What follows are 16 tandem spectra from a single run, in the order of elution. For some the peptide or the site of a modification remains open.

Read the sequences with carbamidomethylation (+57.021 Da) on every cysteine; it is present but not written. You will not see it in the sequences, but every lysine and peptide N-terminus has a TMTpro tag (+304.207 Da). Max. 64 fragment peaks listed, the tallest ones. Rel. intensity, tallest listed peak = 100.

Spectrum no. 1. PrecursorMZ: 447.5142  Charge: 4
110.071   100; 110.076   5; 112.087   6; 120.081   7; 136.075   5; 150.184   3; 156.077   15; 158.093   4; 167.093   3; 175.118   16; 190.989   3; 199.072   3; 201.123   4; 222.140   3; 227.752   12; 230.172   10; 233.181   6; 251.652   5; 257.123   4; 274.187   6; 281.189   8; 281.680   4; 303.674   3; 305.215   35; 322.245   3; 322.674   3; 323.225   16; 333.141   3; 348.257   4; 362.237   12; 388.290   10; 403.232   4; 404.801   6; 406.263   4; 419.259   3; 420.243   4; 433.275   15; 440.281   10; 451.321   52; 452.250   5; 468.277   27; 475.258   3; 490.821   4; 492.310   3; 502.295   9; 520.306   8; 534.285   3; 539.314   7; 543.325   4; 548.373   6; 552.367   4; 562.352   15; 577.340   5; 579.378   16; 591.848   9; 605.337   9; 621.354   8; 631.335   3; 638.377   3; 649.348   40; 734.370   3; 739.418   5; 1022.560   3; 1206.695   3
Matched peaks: no assignments
Assignment: no peptide assigned

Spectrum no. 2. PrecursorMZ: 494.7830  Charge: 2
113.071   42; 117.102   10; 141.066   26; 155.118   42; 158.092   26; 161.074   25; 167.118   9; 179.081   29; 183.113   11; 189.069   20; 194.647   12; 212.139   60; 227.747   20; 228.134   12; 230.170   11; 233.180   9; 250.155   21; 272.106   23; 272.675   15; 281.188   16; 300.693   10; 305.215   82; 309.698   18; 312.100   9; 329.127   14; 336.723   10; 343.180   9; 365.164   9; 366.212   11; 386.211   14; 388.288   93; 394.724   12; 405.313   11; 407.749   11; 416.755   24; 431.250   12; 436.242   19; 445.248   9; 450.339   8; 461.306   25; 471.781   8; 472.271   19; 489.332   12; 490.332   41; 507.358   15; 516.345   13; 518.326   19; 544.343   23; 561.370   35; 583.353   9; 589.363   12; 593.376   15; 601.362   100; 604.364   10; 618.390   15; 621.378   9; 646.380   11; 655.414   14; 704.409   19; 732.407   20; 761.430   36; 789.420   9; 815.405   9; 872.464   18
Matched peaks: no assignments
Assignment: unidentified

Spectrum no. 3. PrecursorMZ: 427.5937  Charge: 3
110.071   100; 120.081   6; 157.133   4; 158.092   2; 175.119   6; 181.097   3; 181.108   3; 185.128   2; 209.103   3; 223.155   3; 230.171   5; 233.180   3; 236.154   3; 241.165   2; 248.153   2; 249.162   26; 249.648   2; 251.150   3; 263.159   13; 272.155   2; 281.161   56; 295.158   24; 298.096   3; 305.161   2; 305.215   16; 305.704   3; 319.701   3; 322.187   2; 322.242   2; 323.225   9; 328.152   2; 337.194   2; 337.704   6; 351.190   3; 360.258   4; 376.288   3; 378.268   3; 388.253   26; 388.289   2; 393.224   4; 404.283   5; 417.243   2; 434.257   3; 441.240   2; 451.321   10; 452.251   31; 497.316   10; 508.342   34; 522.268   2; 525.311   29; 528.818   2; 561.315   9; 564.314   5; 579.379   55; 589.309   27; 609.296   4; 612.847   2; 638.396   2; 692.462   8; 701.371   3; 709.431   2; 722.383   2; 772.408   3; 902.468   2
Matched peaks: no assignments
Assignment: unassigned

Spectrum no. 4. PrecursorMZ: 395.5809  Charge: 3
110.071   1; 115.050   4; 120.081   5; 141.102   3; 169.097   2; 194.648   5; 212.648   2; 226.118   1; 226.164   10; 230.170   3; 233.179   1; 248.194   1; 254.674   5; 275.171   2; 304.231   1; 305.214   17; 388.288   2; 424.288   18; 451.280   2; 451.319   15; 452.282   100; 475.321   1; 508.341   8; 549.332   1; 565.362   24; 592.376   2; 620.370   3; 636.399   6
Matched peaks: no assignments
Assignment: not identified

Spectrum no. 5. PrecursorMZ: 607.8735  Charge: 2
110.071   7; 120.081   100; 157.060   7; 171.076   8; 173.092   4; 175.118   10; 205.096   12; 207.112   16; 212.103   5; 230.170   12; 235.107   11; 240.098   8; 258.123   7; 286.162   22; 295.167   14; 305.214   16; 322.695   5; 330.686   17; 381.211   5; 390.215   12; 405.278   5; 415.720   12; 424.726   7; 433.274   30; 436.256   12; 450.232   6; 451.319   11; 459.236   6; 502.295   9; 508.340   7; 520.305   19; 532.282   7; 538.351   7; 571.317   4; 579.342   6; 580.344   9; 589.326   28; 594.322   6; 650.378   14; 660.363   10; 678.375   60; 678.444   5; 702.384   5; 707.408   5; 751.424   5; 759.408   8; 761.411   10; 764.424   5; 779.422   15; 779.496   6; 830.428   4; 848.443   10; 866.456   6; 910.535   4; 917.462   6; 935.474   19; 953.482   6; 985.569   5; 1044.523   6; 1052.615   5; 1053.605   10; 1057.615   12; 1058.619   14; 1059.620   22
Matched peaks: no assignments
Assignment: no reliable match

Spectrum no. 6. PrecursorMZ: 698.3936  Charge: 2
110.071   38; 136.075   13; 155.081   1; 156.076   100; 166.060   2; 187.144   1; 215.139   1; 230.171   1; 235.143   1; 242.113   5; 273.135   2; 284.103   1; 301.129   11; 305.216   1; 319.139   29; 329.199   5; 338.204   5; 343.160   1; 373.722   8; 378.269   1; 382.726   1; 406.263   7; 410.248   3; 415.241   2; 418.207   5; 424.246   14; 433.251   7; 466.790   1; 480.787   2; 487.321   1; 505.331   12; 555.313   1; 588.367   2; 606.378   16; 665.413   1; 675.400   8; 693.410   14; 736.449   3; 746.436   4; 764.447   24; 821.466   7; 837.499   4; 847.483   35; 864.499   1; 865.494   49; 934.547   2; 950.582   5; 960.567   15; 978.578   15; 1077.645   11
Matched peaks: no assignments
Assignment: no confident match

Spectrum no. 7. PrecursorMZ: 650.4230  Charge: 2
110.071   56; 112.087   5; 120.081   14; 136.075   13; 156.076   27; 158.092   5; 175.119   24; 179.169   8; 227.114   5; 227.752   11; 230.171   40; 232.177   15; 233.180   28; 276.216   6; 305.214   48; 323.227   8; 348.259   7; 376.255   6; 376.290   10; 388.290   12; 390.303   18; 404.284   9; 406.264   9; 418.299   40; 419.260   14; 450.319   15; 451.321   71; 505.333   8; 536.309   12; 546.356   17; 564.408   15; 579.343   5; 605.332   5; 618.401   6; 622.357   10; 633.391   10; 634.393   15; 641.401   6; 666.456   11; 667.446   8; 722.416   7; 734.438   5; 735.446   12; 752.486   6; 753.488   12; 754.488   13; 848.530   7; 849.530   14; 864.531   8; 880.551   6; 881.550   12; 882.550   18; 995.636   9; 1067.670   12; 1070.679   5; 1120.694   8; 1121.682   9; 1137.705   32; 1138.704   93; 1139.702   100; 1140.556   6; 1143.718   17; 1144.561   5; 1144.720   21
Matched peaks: no assignments
Assignment: not identified

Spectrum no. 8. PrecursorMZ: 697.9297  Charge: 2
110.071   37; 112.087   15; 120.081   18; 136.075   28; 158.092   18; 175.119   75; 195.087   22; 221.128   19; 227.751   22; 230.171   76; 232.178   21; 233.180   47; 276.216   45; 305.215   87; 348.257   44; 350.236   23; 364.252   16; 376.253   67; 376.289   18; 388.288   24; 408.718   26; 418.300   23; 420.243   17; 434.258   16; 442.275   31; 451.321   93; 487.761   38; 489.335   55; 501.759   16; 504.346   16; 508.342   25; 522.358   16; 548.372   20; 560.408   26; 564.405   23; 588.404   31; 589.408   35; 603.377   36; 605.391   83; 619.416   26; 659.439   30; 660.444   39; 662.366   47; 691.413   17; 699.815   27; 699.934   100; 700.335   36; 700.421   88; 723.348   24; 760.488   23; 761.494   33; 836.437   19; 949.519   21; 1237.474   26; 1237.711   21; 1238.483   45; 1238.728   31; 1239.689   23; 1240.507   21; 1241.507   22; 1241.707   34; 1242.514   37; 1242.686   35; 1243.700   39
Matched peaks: no assignments
Assignment: unassigned

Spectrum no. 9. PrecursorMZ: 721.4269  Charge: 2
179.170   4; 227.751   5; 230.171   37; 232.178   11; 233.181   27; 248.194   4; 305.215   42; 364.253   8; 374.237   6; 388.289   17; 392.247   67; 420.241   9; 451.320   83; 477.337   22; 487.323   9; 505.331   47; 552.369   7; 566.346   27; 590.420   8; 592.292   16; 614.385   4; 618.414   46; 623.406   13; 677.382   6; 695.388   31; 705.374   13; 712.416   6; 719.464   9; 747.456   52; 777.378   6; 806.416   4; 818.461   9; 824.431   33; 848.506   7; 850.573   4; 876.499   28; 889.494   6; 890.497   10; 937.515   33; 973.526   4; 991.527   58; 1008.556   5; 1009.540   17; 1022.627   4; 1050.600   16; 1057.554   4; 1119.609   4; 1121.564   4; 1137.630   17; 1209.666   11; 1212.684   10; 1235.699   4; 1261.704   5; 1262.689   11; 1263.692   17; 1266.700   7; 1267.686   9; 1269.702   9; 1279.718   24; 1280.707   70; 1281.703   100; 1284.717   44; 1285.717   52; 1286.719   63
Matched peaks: 451.32 is y1 +K, 566.35 is y2 +D, 695.39 is y3 +E, 824.43 is y4 +E, 937.52 is y5 +L, 505.33 is b2 +VT, 618.41 is b3 +L, 747.46 is b4 +E, 876.50 is b5 +E, 991.53 is b6 +D, 677.38 is y3-18, 806.42 is y4-18, 487.32 is b2-18, 477.34 is a2, 590.42 is a3, 719.46 is a4, 848.51 is a5, 712.42 is parent-18^2, 305.22 is cleaved tag
Assignment: VTLEEDK [40%]

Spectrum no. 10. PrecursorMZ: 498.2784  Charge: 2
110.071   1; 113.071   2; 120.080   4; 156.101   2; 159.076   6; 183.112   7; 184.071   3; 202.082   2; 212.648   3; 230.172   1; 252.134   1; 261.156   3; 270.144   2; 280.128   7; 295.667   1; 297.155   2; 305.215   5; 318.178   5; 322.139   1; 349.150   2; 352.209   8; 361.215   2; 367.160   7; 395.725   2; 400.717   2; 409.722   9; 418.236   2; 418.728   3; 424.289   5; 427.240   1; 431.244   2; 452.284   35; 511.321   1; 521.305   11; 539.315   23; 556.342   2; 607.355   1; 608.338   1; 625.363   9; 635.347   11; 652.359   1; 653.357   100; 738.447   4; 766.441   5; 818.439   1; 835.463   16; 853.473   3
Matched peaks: no assignments
Assignment: unknown

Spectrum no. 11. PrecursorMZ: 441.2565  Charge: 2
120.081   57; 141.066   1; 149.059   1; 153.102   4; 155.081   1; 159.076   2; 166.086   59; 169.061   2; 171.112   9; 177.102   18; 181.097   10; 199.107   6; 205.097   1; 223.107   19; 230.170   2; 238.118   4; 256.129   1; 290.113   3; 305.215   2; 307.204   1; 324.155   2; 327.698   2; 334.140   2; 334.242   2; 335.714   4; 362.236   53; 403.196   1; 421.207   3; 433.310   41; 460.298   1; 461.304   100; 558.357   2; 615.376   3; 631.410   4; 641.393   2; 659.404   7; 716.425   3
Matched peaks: no assignments
Assignment: no reliable match

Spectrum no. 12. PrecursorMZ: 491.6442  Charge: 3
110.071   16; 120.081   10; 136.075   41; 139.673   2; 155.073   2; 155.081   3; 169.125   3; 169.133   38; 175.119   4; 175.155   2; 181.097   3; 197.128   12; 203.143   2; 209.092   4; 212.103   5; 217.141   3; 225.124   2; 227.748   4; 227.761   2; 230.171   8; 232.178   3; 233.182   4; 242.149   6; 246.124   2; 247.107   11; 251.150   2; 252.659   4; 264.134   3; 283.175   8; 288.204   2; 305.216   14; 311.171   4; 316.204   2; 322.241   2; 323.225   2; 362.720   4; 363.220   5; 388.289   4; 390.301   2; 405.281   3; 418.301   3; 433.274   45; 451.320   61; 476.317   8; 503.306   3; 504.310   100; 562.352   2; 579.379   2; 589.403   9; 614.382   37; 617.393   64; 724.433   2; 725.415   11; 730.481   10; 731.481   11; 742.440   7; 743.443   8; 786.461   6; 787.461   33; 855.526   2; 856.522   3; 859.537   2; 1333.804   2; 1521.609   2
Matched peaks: no assignments
Assignment: no reliable match

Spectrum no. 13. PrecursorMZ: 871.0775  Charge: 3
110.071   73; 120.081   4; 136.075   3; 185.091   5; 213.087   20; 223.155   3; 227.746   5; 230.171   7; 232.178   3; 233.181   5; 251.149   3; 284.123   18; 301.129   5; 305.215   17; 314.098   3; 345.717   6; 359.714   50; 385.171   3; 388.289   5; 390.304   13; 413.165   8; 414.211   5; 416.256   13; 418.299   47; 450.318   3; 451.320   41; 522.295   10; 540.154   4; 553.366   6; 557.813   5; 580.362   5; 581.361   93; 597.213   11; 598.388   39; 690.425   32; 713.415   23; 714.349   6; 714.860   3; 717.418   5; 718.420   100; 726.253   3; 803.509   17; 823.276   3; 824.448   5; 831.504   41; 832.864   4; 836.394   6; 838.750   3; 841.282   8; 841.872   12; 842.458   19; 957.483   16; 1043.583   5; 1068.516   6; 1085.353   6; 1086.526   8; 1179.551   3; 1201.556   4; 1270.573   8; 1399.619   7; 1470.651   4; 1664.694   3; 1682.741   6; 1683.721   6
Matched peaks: no assignments
Assignment: unassigned

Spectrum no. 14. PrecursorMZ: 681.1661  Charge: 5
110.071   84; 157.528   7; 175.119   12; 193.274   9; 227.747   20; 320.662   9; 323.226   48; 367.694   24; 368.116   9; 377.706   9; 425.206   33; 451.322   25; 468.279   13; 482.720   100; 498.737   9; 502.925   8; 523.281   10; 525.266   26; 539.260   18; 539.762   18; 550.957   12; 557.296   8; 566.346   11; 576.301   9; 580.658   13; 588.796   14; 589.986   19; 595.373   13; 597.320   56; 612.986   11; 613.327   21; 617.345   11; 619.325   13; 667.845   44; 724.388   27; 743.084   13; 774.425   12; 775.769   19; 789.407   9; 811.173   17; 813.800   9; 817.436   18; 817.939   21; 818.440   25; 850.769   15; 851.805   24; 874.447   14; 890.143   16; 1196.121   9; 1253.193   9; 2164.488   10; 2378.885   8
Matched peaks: no assignments
Assignment: not identified

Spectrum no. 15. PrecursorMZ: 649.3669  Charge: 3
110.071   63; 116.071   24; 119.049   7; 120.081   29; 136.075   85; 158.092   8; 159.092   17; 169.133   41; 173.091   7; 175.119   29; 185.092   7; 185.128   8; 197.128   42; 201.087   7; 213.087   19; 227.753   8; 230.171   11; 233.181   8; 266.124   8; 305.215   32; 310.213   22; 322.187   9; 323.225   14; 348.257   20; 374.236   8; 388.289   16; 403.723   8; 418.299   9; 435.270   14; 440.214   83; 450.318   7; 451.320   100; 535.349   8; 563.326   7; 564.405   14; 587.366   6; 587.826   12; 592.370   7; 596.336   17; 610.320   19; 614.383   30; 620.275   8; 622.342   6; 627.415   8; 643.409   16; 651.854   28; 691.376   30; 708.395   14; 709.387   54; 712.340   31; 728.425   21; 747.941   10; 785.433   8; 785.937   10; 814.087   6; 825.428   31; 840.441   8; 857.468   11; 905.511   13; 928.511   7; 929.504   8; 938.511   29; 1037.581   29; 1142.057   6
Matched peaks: no assignments
Assignment: unidentified

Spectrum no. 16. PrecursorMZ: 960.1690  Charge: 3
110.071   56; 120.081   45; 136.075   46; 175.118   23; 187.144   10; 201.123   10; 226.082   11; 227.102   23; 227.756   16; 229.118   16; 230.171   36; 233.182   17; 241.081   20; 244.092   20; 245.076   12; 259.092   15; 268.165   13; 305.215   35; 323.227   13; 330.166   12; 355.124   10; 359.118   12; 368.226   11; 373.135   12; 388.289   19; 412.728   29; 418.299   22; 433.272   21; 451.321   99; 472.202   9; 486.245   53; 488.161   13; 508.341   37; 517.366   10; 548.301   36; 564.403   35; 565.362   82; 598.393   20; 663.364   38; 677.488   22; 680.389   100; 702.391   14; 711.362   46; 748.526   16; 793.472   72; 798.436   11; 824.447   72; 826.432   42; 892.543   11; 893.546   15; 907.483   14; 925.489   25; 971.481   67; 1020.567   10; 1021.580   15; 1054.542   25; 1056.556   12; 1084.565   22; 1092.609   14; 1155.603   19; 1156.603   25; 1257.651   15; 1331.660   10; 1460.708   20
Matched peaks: no assignments
Assignment: unidentified
Some peaks fit a peptide that may have been co-isolated: QDYLM[Oxidation]LATLDENEEVIDGGK (3+, m/z 959.83): 451.32 is y1, 508.34 is y2, 548.30 is b2, 565.36 is y3, 680.39 is y4, 711.36 is b3, 793.47 is y5, 824.45 is b4, 892.54 is y6, 971.48 is b5, 1021.58 is y7, 1084.57 is b6, 1155.60 is b7

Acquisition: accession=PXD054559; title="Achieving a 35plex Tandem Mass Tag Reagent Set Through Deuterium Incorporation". Source organism: Homo sapiens. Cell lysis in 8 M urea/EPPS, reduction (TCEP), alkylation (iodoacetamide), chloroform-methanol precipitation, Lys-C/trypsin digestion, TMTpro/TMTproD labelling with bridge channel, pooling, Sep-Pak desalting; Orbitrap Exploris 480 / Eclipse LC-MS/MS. Sample details: material: cells. Digestion was done with trypsin. Fragmentation: HCD.